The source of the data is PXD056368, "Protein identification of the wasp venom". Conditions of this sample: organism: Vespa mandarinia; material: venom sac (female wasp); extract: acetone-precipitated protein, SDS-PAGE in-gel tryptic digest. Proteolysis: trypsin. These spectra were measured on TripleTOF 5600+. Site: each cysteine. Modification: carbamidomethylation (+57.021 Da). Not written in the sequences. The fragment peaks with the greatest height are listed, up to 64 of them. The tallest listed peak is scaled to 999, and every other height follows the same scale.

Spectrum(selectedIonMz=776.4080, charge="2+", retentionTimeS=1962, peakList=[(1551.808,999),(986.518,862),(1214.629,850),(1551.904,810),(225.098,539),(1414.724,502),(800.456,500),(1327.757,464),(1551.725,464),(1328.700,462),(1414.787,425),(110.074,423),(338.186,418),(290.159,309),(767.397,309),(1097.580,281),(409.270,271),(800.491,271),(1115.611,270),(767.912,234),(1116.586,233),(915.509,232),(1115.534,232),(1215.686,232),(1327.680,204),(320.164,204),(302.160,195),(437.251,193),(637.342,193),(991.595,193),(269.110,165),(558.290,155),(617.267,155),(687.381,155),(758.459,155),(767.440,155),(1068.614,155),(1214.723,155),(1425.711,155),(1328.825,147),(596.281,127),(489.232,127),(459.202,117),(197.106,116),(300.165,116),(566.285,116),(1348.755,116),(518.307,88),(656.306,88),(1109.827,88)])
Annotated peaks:
687.381: y6
800.456: y7 +I
986.518: y9 +AD
558.290: y10^2 +E
1214.629: y11 +V
225.098: b2 +HS
338.186: b3 +L
437.251: b4 +V
566.285: b5 +E
637.342: b6 +A
1097.580: y10-H2O
197.106: a2
767.397: parent-H2O^2
1551.808: parent
110.074: immonium H
ID: HSLVEADINVLGER (confident)
Elemental formula: C66H110N20O23; Share of listed intensity explained: 42%; Bond coverage: 7 of 13; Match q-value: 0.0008; Observed mass: 1550.801 Da